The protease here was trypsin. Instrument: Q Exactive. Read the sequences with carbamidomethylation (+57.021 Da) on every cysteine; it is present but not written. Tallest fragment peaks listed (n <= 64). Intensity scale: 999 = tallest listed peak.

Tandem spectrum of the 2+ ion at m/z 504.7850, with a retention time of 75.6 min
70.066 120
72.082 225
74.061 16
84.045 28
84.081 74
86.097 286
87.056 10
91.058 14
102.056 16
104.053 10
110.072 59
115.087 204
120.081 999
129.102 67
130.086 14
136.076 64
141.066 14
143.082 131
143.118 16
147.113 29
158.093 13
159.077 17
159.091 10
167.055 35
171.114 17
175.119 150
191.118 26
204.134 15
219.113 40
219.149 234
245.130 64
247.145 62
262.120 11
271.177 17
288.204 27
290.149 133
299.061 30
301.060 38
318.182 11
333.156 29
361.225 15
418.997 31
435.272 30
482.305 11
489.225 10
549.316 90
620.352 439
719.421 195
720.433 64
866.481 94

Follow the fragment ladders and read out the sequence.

The precursor has m/z 504.7850 and charge 2+, which gives a neutral mass of 1007.555 Da.

From the C-terminus, the y series, with water plus one proton (19.018) as its origin:
y1 175.119: +156.101 = R
y2 288.204: +113.085 = L/I
y3 435.272: +147.068 = F
y4 549.316: +114.044 = N
y5 620.352: +71.036 = A
y6 719.421: +99.069 = V
y7 866.481: +147.060 = F
Delta (MH+ - last y): 142.08 = maybe A + A

b series, N-terminal residue first, counted from a proton (1.007):
b2 143.082: +142.075 = maybe A + A
b3 290.149: +147.067 = F

Together the steps give <gap 142.075>FVANFLR, with each open stretch written as its mass. Any L could be I.

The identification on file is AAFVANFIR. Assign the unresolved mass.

142.075: AA, 142.074 by calculation
Calculated mass 1007.555 Da; observed 1007.555 Da.

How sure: 99%
Peak assignments:
* 72.082 = V immonium
* 86.097 = L/I immonium
* 87.056 = N immonium
* 115.087 = a_2+
* 120.081 = F immonium
* 143.082 = b_2+
* 143.118 = int(VA-CO)
* 158.093 = y_1-NH3+
* 171.114 = int(VA)
* 175.119 = y_1+
* 191.118 = int(AF-CO)
* 219.113 = int(AF)
* 219.149 = int(FV-CO)
* 247.145 = int(FV)
* 262.120 = int(NF)
* 271.177 = y_2-NH3+
* 288.204 = y_2+
* 290.149 = b_3+
* 318.182 = int(AFV)
* 333.156 = int(ANF)
* 435.272 = y_3+
* 549.316 = y_4+
* 620.352 = y_5+
* 719.421 = y_6+
* 866.481 = y_7+